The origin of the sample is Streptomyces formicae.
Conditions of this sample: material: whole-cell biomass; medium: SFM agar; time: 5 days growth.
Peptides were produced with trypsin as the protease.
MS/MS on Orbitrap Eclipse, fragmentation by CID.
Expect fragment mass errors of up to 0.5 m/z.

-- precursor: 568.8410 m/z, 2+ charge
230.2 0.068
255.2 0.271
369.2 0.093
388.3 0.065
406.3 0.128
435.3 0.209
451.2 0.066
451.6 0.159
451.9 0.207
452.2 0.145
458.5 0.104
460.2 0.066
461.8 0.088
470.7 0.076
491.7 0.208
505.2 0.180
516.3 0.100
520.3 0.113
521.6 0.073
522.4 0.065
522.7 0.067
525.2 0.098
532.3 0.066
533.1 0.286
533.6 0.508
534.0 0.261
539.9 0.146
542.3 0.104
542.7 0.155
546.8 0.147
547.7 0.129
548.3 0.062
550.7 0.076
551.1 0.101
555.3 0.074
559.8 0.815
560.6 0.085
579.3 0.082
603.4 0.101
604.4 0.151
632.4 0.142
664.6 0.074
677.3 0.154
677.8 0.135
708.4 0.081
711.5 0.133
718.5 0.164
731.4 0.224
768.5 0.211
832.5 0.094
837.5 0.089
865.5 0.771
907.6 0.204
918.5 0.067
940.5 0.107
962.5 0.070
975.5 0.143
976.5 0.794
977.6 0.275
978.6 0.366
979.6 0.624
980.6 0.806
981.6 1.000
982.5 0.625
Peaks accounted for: 632.4 (y_6); 731.4 (y_7 +V); 406.3 (b_1 +(+304.21)-T); 505.2 (b_2 +V); 604.4 (b_3 +V); 718.5 (b_5 +GG); 865.5 (b_6 +F); 962.5 (b_7 +P); 255.2 (y_2-17); 837.5 (a_6); 559.8 (parent-18^2)
Assignment: (+304.21)-TVVGGFPR
Assignment confidence: high
Formula: C46[13C]7H86N12[15N]2O13
Theoretical neutral mass: 1135.6674 Da
Matched intensity: 23%
Backbone bonds with an ion: 6 of 7
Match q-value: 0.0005
Protein match: Flavin reductase (KY5_4774c, A0A291QDU5)